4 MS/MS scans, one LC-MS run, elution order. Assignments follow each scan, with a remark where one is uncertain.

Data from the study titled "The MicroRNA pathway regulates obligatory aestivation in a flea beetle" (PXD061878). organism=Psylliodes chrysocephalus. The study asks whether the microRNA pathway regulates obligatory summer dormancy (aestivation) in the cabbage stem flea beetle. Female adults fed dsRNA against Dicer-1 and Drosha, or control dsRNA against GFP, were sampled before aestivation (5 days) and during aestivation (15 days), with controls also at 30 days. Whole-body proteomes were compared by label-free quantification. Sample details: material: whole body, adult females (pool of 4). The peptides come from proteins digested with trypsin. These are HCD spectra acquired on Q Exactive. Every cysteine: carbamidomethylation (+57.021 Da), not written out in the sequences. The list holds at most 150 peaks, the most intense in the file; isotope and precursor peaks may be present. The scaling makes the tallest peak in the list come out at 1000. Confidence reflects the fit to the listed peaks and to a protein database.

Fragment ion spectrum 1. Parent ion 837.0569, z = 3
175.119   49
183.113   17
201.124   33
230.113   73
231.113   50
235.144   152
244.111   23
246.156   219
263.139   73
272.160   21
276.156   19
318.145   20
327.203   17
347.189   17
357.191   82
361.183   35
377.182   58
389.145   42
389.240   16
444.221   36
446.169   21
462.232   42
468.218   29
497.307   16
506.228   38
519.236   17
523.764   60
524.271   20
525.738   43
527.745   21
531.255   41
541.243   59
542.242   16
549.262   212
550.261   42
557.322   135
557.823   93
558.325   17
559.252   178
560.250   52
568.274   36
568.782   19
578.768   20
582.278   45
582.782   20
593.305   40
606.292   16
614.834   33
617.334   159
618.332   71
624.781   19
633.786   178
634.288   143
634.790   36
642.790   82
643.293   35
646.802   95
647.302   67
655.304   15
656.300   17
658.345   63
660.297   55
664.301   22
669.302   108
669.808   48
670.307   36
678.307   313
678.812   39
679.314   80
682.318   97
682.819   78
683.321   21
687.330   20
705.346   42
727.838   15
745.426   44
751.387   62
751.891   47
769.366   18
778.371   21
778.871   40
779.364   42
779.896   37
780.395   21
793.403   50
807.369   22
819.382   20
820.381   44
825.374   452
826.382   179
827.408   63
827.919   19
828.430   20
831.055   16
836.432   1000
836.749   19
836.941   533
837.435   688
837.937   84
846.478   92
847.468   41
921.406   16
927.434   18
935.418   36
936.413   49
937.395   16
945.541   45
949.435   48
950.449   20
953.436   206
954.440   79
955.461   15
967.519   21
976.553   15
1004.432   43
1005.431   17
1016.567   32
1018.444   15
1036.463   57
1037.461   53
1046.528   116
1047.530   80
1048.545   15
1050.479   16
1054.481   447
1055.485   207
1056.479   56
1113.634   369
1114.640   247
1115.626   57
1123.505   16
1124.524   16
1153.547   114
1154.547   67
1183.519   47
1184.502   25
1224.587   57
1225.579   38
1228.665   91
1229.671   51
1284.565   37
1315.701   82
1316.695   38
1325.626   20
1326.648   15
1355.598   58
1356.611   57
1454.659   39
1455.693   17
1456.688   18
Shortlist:
1. YVNEKGEESFTAVTQFESTDAR with an M+1 precursor 0.99
Modified residues: none; Elemental formula: C108H162N28O41; Bonds covered: 18 of 21; Protein match: Aminopeptidase (PSYICH_LOCUS6241, A0A9P0CUU5); Residues: 220-241; Measured neutral mass: 2508.149 Da (M+1 peak)
Fragment ions:
ion	m/z
y1+	175.119
internal VT-H2O	183.113
internal VT	201.124
internal TQ	230.113
a2+	235.144
y2+	246.156
b2+	263.139
internal TAV	272.160
y3+	361.183
b3+	377.182
y4-H2O+	444.221
y4+	462.232
y8-H2O++	468.218
b4+	506.228
y9-NH3++	519.236
y9++	527.745
y5-H2O+	531.255
y5+	549.262
y5+ iso1	550.261
y10-H2O++	568.274
b11-H2O++	633.786
b11-H2O++ iso1	634.288
b11-H2O++ iso2	634.790
b11++	642.790
b11++ iso1	643.293
y6-H2O+	660.297
b12-H2O++	669.302
b12-H2O++ iso1	669.808
b12-H2O++ iso2	670.307
y6+	678.307
y6+ iso1	679.314
b13++	727.838
b14-H2O++	769.366
b14++	778.371
b14++ iso1	778.871
y7-H2O+	807.369
b7+	820.381
y7+	825.374
y7+ iso1	826.382
precursor-NH3+++	831.055
y8-H2O+	935.418
y8-NH3+	936.413
b8+	949.435
y8+	953.436
y8+ iso1	954.440
b9-H2O+	1018.444
b9+	1036.463
b9+ iso1	1037.461
y9+	1054.481
y9+ iso1	1055.485
y9+ iso2	1056.479
y20++	1123.505
y10+	1153.547
y10+ iso1	1154.547
b10+	1183.519
y11+	1224.587
b11+	1284.565
y12+	1325.626
b12+	1355.598
b12+ iso1	1356.611

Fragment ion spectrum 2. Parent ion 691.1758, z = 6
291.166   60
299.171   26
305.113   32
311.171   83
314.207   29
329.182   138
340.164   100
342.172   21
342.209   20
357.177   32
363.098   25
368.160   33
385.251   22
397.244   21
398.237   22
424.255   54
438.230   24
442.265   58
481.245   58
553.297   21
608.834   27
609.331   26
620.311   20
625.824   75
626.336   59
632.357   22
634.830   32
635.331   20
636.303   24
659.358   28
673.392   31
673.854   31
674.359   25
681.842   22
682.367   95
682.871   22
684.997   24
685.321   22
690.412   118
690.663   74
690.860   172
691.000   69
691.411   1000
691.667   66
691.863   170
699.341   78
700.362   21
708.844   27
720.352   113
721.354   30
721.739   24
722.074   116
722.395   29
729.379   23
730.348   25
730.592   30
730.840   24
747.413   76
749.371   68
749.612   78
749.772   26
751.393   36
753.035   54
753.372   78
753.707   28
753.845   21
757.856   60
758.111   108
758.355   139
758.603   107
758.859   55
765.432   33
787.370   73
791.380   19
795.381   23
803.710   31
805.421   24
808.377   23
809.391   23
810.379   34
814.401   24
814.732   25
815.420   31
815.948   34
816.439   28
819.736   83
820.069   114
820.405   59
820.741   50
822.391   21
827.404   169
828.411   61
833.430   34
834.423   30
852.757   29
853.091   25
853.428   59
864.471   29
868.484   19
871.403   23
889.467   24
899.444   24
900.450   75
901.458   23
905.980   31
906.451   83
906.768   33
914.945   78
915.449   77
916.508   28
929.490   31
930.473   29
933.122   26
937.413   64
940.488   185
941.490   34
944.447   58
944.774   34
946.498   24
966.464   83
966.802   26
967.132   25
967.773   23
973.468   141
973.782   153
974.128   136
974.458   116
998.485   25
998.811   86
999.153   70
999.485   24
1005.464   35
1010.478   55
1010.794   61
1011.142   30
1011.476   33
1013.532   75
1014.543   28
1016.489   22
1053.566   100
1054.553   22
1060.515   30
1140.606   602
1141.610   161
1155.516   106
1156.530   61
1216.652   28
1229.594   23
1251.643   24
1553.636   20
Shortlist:
1. VYTLQDLLFQSDCVSLHCTLNEHNHHLINEFTIK with an M+3 precursor 0.70
2. VYTLQDLLFQSDCVSLHCTLNEHN(deam)HHLINEFTIK with an M+2 precursor 0.10
3. VYTLQDLLFQSDCVSLHCTLN(deam)EHNHHLINEFTIK with an M+2 precursor 0.05
Protein match: C-terminal-binding protein (PSYICH_LOCUS1097, A0A9P0G7N7); Residues: 220-253; Measured neutral mass: 4141.011 Da (M+3 peak)
Fragment ions (first sequence):
ion	m/z
y15+++	620.311
y10++	626.336
b6+	720.352
b6+ iso1	721.354
y6+	751.393
y18+++	753.035
y18+++ iso1	753.372
y18+++ iso2	753.707
b7-H2O+	815.420
y20+++	819.736
y20+++ iso1	820.069
y20+++ iso2	820.405
y20+++ iso3	820.741
b7+	833.430
y21+++	852.757
y21+++ iso1	853.091
y21+++ iso2	853.428
y7+	864.471
b8-NH3+	929.490
y23+++	944.447
y23+++ iso1	944.774
y24+++	973.468
b17++	1010.478
y17++	1060.515

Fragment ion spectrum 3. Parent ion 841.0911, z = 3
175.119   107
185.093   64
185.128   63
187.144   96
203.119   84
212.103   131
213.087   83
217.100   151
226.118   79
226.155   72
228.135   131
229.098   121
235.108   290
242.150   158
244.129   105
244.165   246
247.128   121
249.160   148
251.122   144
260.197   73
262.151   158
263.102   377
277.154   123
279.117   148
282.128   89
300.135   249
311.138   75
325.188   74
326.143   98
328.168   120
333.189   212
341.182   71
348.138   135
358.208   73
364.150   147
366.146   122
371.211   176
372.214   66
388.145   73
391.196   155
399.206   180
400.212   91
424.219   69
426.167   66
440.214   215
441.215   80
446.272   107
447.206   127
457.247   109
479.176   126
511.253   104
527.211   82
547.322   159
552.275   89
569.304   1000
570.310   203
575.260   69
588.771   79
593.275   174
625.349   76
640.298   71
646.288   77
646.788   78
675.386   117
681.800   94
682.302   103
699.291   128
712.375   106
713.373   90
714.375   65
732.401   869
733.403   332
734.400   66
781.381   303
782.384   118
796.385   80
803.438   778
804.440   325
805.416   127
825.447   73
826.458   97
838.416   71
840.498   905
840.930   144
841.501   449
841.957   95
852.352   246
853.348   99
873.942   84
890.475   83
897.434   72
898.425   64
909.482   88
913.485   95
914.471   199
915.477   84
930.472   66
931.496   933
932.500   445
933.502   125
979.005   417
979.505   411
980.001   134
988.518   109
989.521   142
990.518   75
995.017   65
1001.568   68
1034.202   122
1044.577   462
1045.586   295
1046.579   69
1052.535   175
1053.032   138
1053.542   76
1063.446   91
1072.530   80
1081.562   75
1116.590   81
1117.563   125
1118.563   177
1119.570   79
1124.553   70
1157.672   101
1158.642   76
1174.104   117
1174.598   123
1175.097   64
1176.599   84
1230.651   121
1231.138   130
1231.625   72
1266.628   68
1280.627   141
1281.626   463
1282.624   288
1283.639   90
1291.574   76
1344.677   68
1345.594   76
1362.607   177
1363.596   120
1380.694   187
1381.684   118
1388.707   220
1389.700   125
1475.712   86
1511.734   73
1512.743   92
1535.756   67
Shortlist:
1. FMSVQSGDPNLDALIQAGQTLASR with an M+2 precursor 0.99
Modified residues: none; Elemental formula: C107H175N31O37S; Bonds covered: 17 of 23; Protein match: SGTA homodimerisation domain-containing protein (PSYICH_LOCUS4589, A0A9P0G5Y2); Residues: 246-269; Measured neutral mass: 2520.251 Da (M+2 peak)
Fragment ions:
ion	m/z
y1+	175.119
a2+	251.122
y2+	262.151
b2+	279.117
internal PNL	325.188
y3+	333.189
b3-H2O+	348.138
b3+	366.146
internal QSGD	388.145
internal DPNL	440.214
internal DPNL iso1	441.215
y4+	446.272
b4-H2O+	447.206
y9-H2O++	457.247
internal PNLDA	511.253
y5+	547.322
b5-H2O+	575.260
b5+	593.275
y6+	675.386
y7+	732.401
y7+ iso1	733.403
y7+ iso2	734.400
y8+	803.438
y8+ iso1	804.440
y16-H2O++	825.447
b8+	852.352
b8+ iso1	853.348
y9-H2O+	913.485
y9-NH3+	914.471
y9-NH3+ iso1	915.477
y9+	931.496
y9+ iso1	932.500
y9+ iso2	933.502
y10+	1044.577
y10+ iso1	1045.586
b10+	1063.446
y11+	1157.672
b12+	1291.574
b13-NH3+	1345.594
b13+	1362.607
b14+	1475.712

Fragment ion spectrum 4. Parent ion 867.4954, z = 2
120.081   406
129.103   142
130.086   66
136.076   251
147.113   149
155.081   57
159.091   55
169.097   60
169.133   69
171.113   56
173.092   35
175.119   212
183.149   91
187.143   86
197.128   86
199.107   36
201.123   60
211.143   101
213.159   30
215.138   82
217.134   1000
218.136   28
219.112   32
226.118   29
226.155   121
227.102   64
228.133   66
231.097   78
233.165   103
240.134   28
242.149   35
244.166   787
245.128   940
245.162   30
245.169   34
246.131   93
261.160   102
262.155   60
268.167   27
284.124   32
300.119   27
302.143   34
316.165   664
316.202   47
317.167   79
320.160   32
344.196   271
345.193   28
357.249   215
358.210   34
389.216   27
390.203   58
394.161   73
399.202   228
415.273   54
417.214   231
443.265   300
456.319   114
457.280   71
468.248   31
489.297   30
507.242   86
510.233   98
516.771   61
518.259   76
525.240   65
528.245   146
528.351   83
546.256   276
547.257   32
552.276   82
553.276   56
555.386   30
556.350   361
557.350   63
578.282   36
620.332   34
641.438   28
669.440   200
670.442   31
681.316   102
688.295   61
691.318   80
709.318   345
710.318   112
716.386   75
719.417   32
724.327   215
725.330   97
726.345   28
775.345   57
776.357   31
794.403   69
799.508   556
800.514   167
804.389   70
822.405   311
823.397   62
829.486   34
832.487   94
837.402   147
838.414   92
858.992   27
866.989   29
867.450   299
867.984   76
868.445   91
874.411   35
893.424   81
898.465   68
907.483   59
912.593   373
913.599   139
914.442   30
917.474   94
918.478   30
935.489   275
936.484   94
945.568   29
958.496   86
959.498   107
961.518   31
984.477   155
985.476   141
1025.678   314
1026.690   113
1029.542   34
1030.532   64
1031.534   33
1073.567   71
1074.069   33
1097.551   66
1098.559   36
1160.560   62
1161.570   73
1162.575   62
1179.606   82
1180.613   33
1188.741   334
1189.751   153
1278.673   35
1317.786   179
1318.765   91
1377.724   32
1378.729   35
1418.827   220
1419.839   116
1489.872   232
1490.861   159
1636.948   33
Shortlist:
1. PFATEYILPFVVLPK 0.99
Modified residues: none; Elemental formula: C88H132N16O20; Bonds covered: 13 of 14; Protein match: Staphylococcal nuclease domain-containing protein 1 (PSYICH_LOCUS7864, A0A9P0CYG5); Residues: 778-792; Measured neutral mass: 1732.976 Da
Fragment ions:
ion	m/z
imm(F)	120.081
y1-H2O+	129.103
y1-NH3+	130.086
imm(Y)	136.076
y1+	147.113
internal AT-H2O	155.081
internal AT	173.092
internal LP-CO	183.149
internal LP	211.143
internal VL	213.159
a2+	217.134
a2+ iso1	218.136
internal FA	219.112
y2-H2O+	226.155
internal TE	231.097
y2+	244.166
b2+	245.128
y2+ iso1	245.169
b2+ iso1	246.131
b3+	316.165
b3+ iso1	317.167
internal FAT	320.160
internal PFV	344.196
y3+	357.249
internal LPF	358.210
a4+	389.216
internal TEY	394.161
b4-H2O+	399.202
b4+	417.214
internal PFVV	443.265
y4+	456.319
internal LPFV	457.280
internal TEYI	507.242
a5+	518.259
b5-H2O+	528.245
b5+	546.256
b5+ iso1	547.257
y5+	555.386
internal PFVVL	556.350
internal PFVVL iso1	557.350
b6-H2O+	691.318
b6+	709.318
b6+ iso1	710.318
a7+	794.403
y7+	799.508
y7+ iso1	800.514
b7-H2O+	804.389
b7+	822.405
y8+	912.593
y8+ iso1	913.599
b8-H2O+	917.474
b8-H2O+ iso1	918.478
b8+	935.489
b8+ iso1	936.484
y9+	1025.678
y9+ iso1	1026.690
b10+	1179.606
b10+ iso1	1180.613
y10+	1188.741
y10+ iso1	1189.751
b11+	1278.673
y11+	1317.786
y12+	1418.827
y12+ iso1	1419.839
y13+	1489.872
y14+	1636.948